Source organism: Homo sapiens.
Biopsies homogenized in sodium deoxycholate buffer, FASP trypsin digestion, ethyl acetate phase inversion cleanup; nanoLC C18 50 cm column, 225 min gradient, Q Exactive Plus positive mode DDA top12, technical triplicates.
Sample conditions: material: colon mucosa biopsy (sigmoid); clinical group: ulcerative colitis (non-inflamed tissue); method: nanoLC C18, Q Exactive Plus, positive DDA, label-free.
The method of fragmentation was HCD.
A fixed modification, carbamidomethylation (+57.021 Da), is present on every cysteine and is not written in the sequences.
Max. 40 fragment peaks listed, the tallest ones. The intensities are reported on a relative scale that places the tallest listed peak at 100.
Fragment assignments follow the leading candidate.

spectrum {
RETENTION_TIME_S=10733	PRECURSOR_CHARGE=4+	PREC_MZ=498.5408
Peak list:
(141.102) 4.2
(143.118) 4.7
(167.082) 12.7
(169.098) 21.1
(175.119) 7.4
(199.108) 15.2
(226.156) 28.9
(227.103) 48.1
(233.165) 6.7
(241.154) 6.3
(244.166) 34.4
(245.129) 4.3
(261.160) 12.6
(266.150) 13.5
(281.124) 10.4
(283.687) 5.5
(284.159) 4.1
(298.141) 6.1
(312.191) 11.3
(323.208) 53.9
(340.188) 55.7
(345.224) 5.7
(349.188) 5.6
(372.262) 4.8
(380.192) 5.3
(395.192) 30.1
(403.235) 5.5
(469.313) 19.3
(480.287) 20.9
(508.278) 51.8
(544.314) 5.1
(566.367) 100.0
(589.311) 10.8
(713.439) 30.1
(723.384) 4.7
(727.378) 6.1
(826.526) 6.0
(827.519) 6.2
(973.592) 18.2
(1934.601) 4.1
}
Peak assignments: 244.166 [y2]; 372.262 [y3]; 469.313 [y4]; 566.367 [y5]; 283.687 [y5²⁺]; 713.439 [y6]; 826.526 [y7]; 973.592 [y8]; 169.098 [b2]; 266.150 [b3]; 395.192 [b4]; 508.278 [b5]; 226.156 [y2-H2O]; 141.102 [a2]; 199.108 [internal PE-CO]; 227.103 [internal PE]; 233.165 [internal FL-CO]; 245.129 [internal FP]; 261.160 [internal FL]; 284.159 [internal PSV]; 298.141 [internal APE]; 323.208 [internal PPK]; 340.188 [internal PEL]; 544.314 [internal PSVFL]
Peptide: PAPELLGGPSVFLFPPKPK (confident, 99%)
PTMs: none
Matched intensity: 82%
Bond coverage: 11 of 18
Observed mass: 1990.134 Da
Stretches of unproven order: P1-A2, L6-V11, P18-K19